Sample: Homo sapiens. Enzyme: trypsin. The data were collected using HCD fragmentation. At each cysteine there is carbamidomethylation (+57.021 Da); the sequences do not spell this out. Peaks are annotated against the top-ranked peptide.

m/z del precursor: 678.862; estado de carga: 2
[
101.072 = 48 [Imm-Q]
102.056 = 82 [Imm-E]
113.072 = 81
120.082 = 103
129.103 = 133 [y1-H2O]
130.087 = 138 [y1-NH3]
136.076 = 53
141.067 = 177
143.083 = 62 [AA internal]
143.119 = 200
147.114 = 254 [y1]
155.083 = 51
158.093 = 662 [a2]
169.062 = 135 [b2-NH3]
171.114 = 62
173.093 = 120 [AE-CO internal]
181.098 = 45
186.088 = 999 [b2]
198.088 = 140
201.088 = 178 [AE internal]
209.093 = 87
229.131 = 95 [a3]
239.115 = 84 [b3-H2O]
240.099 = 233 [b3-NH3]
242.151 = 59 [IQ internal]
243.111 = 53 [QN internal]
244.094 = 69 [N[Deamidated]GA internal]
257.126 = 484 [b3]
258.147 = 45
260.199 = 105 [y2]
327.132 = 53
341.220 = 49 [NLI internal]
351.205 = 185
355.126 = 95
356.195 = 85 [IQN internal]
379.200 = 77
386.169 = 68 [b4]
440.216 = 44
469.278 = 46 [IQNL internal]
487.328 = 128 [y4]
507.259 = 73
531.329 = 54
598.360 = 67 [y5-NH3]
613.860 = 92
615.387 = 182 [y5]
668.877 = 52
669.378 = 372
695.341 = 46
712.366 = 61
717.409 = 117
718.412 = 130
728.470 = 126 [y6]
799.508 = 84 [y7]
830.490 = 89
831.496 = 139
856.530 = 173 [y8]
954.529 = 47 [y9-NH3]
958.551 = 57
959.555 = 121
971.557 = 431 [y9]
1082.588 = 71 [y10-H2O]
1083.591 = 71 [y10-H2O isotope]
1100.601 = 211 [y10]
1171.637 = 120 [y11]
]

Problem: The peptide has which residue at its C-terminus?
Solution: The residue is lysine (K).

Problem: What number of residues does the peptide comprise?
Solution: 13 residues long.

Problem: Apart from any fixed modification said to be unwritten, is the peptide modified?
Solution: Yes, this peptide has deamidation on N5.

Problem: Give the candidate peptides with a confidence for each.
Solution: NAAEN[Deamidated]GAIQNLIK
P(correct): 0.99
Probable second peptide in the scan: EPGLQIWRVEK (2+, m/z 677.88): 531.329 = y4, 717.409 = y5, 830.490 = y6, 958.551 = y7